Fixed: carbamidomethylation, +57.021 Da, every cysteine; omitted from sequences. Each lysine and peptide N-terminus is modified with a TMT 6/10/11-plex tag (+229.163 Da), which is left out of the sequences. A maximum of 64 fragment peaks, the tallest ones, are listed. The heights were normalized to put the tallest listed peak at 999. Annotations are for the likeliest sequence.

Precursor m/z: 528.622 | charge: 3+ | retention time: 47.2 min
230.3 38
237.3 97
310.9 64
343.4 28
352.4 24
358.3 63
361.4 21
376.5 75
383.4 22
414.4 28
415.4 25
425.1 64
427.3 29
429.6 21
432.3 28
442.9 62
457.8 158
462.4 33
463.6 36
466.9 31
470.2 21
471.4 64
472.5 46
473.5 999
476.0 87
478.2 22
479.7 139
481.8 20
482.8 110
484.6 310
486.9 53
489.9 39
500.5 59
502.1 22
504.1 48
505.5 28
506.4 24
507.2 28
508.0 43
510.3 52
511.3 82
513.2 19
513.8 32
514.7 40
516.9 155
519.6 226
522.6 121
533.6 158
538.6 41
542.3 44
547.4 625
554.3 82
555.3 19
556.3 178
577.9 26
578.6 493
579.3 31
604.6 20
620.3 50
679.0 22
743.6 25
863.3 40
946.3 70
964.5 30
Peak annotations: 237.3 -> y2++, 343.4 -> b1, 361.4 -> y4++, 376.5 -> y1, 383.4 -> b5-H3PO4++, 457.8 -> y6-H2O++, 466.9 -> y6++, 471.4 -> b2, 473.5 -> y2, 482.8 -> b6++, 547.4 -> b7-H2O++, 554.3 -> b3-H3PO4, 555.3 -> b3-H3PO4 isotope, 964.5 -> b6
Candidates, best first:
#1 LQT[+79.9663]PNTFPK - firm
Modified residues: phosphorylation on T3; Calculated monoisotopic mass: 1582.8526 Da; Intensity explained: 41%; Bonds covered: 7 of 8; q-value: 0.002; Protein match: Nucleolar and coiled-body phosphoprotein 1 (NOLC1, Q14978); Taxon: Homo sapiens; Stretches of unproven order: P4-N5

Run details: This sample is of Homo sapiens origin. Sample details: strain: HEK293T; material: cells; extract: phosphopeptide enrichment (Fe-NTA); fraction: 6. Proteolysis: trypsin. The instrument in this experiment was Orbitrap Fusion Lumos; ions were fragmented by CID. The fragment scans are low resolution (about ±0.5 m/z).